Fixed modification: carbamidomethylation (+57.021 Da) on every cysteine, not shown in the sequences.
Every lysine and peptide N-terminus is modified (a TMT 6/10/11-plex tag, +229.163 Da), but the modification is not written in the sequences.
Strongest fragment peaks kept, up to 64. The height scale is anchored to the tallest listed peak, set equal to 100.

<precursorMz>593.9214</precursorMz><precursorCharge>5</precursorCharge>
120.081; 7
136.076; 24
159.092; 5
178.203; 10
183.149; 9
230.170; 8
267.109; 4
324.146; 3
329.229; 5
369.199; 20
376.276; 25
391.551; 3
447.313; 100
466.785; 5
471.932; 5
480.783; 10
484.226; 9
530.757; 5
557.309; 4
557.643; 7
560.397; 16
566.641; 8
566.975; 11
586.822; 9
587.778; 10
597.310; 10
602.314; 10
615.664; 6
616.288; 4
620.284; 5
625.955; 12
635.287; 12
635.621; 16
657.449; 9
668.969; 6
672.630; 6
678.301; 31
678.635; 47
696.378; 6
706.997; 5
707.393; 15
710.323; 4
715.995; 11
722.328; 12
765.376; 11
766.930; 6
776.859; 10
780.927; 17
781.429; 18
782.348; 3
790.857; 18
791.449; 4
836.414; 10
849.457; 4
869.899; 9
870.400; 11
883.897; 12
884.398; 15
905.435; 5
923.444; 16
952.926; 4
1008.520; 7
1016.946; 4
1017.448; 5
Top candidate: SRPGVPHPDIQFHFLPSQVIDHGR
Confidence in the match: 0.90
Alternatives: none
Chemical formula: C132[13C]4H206N39[15N]O35
Theoretical neutral mass: 2964.5674 Da
Explained intensity: 24%
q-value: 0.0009
Protein: Choline dehydrogenase, mitochondrial (Chdh, Q8BJ64)
Organism: Mus musculus
Order not shown by the fragments: S1-H7, P8-D9, I10-Q11, P16-Q18, H22-R24
Matched peaks:
Imm-F 120.08
intact tag 230.17
y3 369.20
b9+++ 391.55
b11+++ 471.93
b7++ 480.78
y4 484.23
b13+++ 566.64
b13+++ isotope 566.98
b9++ 586.82
y5 597.31
b14+++ 615.66
y6 696.38
b11++ 707.39
b12++ 780.93
b12++ isotope 781.43
b13++ 849.46
y9 1008.52

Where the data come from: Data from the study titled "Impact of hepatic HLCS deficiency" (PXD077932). The material is from Mus musculus. Experimental condition: run type: fraction series; material: liver; genotype: Hlcs floxed; time: 24 h fasted; tmt mix: eGFP-injected control and iCre-injected Hlcs liver knockout; fraction: 7. The proteins had been digested by trypsin. Acquired on Orbitrap Fusion Lumos with HCD.